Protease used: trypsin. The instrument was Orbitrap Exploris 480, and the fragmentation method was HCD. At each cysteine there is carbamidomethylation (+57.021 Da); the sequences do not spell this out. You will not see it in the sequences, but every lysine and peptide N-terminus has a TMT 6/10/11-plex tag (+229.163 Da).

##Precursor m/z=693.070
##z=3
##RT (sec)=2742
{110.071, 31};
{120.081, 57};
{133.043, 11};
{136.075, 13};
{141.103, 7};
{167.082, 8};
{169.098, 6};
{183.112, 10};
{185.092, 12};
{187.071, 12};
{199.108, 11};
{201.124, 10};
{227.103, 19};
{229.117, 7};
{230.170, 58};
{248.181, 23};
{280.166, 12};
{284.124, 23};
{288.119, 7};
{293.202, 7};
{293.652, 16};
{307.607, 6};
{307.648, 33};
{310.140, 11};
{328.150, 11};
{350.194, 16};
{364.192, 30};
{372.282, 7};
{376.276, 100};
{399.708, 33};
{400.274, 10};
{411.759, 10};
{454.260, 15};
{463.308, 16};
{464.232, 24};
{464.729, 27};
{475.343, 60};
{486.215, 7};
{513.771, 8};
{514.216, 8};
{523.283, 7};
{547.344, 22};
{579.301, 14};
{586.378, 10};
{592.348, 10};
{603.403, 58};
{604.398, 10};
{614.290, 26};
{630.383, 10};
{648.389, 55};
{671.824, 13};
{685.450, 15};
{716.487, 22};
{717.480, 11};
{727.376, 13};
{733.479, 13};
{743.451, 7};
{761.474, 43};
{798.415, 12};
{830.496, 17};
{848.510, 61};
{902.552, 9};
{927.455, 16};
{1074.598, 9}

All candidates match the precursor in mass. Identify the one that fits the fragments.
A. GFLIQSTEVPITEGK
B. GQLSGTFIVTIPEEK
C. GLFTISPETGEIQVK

Option C. Matched b and y ions stand at 2 for A, 1 for B and 11 for C.

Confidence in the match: 99%
Assignments:
376.28: y1
848.51: b6
475.34: y2
230.17: intact tag
603.40: y3
120.08: F immonium
648.39: b4
761.47: b5
547.34: b3
716.49: y4
227.10: int PE
830.50: b6-18
733.48: a5
187.07: int GE
185.09: int SP
199.11: int PE-28
328.15: int PET
310.14: int PET-18
183.11: int IS-18
400.27: b2
630.38: b4-18
586.38: y3-17
201.12: int IS
902.55: y6
1074.60: b8
514.22: int PETGE
167.08: int SP-18
372.28: a2
288.12: int ETG